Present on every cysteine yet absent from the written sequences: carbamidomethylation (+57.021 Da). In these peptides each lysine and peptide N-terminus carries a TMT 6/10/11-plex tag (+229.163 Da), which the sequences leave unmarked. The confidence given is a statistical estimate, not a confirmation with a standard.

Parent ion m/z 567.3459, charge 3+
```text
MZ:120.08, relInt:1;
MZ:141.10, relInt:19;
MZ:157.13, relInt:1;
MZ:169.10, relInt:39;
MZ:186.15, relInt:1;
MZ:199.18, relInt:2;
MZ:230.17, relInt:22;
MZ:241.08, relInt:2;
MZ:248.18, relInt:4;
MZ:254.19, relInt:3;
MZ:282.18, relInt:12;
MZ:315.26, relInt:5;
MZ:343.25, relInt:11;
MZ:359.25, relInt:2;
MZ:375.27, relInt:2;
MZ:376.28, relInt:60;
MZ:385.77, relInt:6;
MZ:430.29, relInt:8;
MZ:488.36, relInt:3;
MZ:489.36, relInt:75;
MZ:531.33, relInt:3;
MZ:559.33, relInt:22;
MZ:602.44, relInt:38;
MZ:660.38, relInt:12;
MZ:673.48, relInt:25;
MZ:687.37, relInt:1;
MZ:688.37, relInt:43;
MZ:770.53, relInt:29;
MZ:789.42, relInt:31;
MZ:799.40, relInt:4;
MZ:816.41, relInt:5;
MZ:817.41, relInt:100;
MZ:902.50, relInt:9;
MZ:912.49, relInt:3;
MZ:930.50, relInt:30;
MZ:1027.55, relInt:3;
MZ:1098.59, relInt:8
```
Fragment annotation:
y1 +K 376.28
y2 +L 489.36
y3 +I 602.44
y4 +A 673.48
y5 +P 770.53
y5++ 385.77
b1 +L 343.25
b2 +S 430.29
b3 +E 559.33
b4 +E 688.37
b5 +E 817.41
b6 +L 930.50
b7 +P 1027.55
b8 +A 1098.59
y1-NH3 359.25
b5-H2O 799.40
b6-H2O 912.49
a1 315.26
a3 531.33
a4 660.38
a5 789.42
a6 902.50
internal PA-CO 141.10
internal PA 169.10
internal LPA 282.18
whole tag 230.17
Candidate sequences: {"LSEEELPAILK": "99%"}
Molecular formula: C72[13C]8H136N14[15N]2O23
Monoisotopic mass: 1699.0173 Da
Mass error: -0.9 ppm
Observed mass: 1699.016 Da

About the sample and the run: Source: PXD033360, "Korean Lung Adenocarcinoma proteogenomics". Source organism: Homo sapiens. Experimental condition: material: lung tissue; clinical group: never-smoker lung adenocarcinoma without EGFR or ALK alteration; extract: tryptic peptides, high-pH reversed-phase fraction, global proteome; fraction: 16. Proteolysis was carried out with trypsin. Setup: Q Exactive, HCD.